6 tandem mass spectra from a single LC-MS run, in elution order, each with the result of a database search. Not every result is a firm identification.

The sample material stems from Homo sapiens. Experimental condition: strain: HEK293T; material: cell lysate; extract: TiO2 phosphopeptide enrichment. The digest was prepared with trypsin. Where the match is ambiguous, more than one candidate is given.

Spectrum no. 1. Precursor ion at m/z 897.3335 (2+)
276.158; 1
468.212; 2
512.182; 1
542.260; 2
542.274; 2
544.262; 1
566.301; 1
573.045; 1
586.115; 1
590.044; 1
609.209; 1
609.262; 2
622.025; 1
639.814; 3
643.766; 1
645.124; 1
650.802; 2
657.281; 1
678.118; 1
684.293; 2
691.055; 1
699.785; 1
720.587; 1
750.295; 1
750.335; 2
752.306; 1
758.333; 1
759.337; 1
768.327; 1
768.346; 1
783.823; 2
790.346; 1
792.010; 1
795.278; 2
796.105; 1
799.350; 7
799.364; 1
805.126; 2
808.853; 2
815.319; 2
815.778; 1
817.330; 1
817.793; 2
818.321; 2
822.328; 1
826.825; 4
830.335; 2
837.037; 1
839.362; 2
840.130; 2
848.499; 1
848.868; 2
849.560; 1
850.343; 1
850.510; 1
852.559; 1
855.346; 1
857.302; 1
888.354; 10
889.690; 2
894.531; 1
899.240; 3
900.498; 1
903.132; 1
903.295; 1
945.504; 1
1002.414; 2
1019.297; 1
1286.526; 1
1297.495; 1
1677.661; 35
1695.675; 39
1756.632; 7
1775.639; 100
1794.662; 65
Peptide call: ETS[+79.9663]VS[+79.9663]KEDTDHEEK
Estimated confidence: 45%
Also possible: ET[+79.9663]SVS[+79.9663]KEDTDHEEK, 40%
Protein's organism: Homo sapiens
Observed mass: 1792.652 Da
Identified fragments under the best match: y2 +EK = 276.16; y4 +HE = 542.26; y5 +D = 657.28; y6 +T = 758.33; y8 +ED = 1002.41; y10 +S[+79.9663]K = 1297.50; y7-18 = 855.35; y13-98^2 = 783.82; b7-18 = 903.30; b8-17 = 1019.30; b13-17^2 = 815.78

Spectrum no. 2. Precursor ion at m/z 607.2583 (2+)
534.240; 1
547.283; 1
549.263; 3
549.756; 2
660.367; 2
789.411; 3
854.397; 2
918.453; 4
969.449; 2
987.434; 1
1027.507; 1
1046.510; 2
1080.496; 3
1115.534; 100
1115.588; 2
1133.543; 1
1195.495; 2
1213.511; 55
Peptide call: S[+79.9663]QEELREDK
Estimated confidence: 90%
Chemical formula: C45H77N14O23P
Matched intensity: 37%
Protein's organism: Homo sapiens
Observed mass: 1212.502 Da
Identified fragments: y4 = 547.28; y5 +L = 660.37; y6 +E = 789.41; y7 +E = 918.45; y8 +Q = 1046.51; b7-98 = 854.40; p = 1213.51

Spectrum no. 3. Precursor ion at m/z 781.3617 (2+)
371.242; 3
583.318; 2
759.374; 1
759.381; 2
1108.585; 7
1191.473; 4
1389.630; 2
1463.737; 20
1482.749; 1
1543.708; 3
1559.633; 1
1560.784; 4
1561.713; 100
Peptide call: TANS[+79.9663]PGSGARPDPVR
Estimated confidence: 85%
Chemical formula: C60H101N22O25P
Matched intensity: 78%
Protein's organism: Homo sapiens
Observed mass: 1560.709 Da
Identified fragments: y3 +PVR = 371.24; y5 +PD = 583.32; y11 = 1108.59; y13 +NS[+79.9663] = 1389.63; b12 = 1191.47; p = 1561.71

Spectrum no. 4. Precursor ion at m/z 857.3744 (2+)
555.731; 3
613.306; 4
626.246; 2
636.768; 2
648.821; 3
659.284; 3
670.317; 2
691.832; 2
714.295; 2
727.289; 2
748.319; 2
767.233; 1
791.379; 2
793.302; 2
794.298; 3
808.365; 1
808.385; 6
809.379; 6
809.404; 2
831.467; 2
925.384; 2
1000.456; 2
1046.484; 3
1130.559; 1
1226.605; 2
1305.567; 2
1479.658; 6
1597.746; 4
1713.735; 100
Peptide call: YASS[+79.9663]PKPNNSYMFK
Estimated confidence: 60%
Also possible: YAS[+79.9663]SPKPNNSYMFK, 15%; Y[+79.9663]ASSPKPNNSYMFK, 10%
Protein's organism: Homo sapiens
Observed mass: 1712.734 Da
Identified fragments under the best match: y8 = 1000.46; y10^2 +PK = 613.31; b6 = 714.30; b8 +PN = 925.38; p-98^2 = 808.39; p = 1713.74

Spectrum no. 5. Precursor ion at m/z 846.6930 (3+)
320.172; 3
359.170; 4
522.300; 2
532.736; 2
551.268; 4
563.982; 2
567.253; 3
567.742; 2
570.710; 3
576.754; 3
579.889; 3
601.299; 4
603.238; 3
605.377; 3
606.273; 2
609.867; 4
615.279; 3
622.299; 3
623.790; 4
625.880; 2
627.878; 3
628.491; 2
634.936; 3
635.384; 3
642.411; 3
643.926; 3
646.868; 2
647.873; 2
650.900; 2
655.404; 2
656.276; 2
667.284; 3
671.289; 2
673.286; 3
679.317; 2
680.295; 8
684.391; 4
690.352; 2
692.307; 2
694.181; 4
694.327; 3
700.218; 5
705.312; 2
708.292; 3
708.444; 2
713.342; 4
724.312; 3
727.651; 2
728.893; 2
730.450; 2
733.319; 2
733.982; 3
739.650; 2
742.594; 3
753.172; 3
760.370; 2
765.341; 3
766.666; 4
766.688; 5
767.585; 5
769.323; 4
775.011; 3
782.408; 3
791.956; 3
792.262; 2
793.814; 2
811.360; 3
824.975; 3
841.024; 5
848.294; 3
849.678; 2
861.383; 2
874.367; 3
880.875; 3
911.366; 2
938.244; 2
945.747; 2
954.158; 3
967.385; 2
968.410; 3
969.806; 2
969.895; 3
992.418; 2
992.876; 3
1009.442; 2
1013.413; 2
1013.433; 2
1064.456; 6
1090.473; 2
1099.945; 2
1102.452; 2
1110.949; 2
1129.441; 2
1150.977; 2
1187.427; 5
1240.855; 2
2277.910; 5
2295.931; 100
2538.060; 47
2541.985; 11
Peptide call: S[+79.9663]LSKSDSDLLTC[+57.0215]SPTEDATMGSR
Estimated confidence: 25%
Also possible: SLSKSDSDLLTC[+57.0215]S[+79.9663]PTEDATMGSR, 15%; SLSKS[+79.9663]DSDLLTC[+57.0215]SPTEDATMGSR, 5%; SLSKSDS[+79.9663]DLLTC[+57.0215]SPTEDATMGSR, 5%
Observed mass: 2537.057 Da
Identified fragments under the best match: y5 = 551.27; y6 +A = 622.30; y10 = 1064.46; y10^2 = 532.74; y12^2 +C[+57.0215]S = 656.28; b9 = 1013.41; y11-18^2 = 567.25; y11-17^2 = 567.74; y15-17^2 = 811.36; y18-17^2 = 969.90; p-17^3 = 841.02; p = 2538.06

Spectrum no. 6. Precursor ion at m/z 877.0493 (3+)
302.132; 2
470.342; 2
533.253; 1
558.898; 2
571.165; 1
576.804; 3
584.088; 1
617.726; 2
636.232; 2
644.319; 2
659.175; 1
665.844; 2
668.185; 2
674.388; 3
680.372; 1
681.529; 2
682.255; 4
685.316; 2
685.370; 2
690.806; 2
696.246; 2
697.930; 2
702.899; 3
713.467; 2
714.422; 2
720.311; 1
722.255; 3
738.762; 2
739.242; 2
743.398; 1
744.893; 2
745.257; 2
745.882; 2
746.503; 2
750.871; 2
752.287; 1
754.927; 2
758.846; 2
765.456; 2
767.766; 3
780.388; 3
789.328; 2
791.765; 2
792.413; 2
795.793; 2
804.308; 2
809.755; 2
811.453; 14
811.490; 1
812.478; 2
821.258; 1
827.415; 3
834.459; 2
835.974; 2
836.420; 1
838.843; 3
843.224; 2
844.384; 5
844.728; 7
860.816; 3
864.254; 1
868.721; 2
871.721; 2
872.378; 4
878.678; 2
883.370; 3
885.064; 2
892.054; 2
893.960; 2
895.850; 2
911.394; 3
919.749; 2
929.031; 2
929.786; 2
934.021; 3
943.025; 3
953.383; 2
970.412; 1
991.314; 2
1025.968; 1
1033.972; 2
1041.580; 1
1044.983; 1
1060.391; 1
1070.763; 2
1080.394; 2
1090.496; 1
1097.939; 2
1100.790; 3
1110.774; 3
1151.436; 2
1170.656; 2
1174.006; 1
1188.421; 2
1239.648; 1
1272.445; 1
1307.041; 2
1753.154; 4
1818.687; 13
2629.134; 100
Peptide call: KVS[+79.9663]GDS[+79.9663]SHTETTAEEVPEDPLLK
Estimated confidence: 20%
Also possible: KVSGDS[+79.9663]SHTETT[+79.9663]AEEVPEDPLLK, 10%; KVS[+79.9663]GDSS[+79.9663]HTETTAEEVPEDPLLK, 10%; KVS[+79.9663]GDSSHTETT[+79.9663]AEEVPEDPLLK, 10%
Observed mass: 2628.126 Da
Identified fragments under the best match: y4 = 470.34; y7 +PED = 811.45; y11 = 1239.65; y15^2 = 836.42; b7 = 821.26; b14^2 = 795.79; b16 +EV = 1818.69; b19^2 +PED = 1080.39; y15-18^2 = 827.42; b6-98 = 636.23; b13-18^2 = 722.26; p-98^3 = 844.38; p = 2629.13